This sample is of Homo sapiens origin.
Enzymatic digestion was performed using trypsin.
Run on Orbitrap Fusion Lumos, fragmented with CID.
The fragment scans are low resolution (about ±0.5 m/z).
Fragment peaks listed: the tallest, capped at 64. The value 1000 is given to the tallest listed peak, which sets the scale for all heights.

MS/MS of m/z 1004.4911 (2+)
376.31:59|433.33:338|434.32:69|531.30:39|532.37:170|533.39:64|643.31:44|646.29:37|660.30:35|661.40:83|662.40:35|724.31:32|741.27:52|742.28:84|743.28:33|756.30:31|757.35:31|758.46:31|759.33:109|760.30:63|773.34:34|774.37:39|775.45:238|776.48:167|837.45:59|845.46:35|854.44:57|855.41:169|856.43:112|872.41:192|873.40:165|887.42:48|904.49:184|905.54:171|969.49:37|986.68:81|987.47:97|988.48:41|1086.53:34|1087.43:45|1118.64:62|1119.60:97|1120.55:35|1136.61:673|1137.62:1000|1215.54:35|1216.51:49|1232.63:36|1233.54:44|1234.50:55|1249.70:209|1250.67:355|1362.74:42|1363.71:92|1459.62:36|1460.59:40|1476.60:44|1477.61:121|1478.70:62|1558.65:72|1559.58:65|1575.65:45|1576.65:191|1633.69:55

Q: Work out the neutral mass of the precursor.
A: Result 2006.968 Da; calc: (m/z − 1.00728) × 2.

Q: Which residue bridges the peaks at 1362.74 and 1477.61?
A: The difference is 114.87, which corresponds to aspartate (D), residue mass 115.03.

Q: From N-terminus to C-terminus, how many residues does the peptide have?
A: 16 amino acid residues.

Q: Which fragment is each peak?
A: y1 +K[TMT6plex] 376.31; y2 +G 433.33; y3 +V 532.37; y4 +E 661.40; y5 +N 775.45; y6 +E 904.49; y8 +MT 1136.61; y9 +I 1249.70; y10 +L 1362.74; y11 +D 1477.61; b5 531.30; b6 +D 646.29; b7 +L 759.33; b8 +I 872.41; b11 +MTE 1233.54; b13 +NE 1476.60; b14 +V 1575.65; y4-H2O 643.31; y5-H2O 757.35; y5-NH3 758.46; y6-NH3 887.42; y7-H2O 987.47; y8-H2O 1118.64; y8-NH3 1119.60; y9-NH3 1232.63; b7-H2O 741.27; b7-NH3 742.28; b8-H2O 854.44; b8-NH3 855.41; b10-H2O 1086.53; b10-NH3 1087.43; b11-H2O 1215.54; b11-NH3 1216.51; b13-NH3 1459.62; b14-NH3 1558.65; y2 M+1 434.32; y3 M+1 533.39; y4 M+1 662.40; b7-NH3 M+1 743.28; b7 M+1 760.30; b8-NH3 M+1 856.43; y8-NH3 M+1 1120.55; y11 M+1 1478.70; b14-NH3 M+1 1559.58

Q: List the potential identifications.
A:
#1 VNDSDDLIMTENEVGK[TMT6plex] 0.99

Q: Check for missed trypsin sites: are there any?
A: None present.

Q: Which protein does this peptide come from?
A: Death-inducer obliterator 1 (DIDO1, Q9BTC0), residues 686 to 701.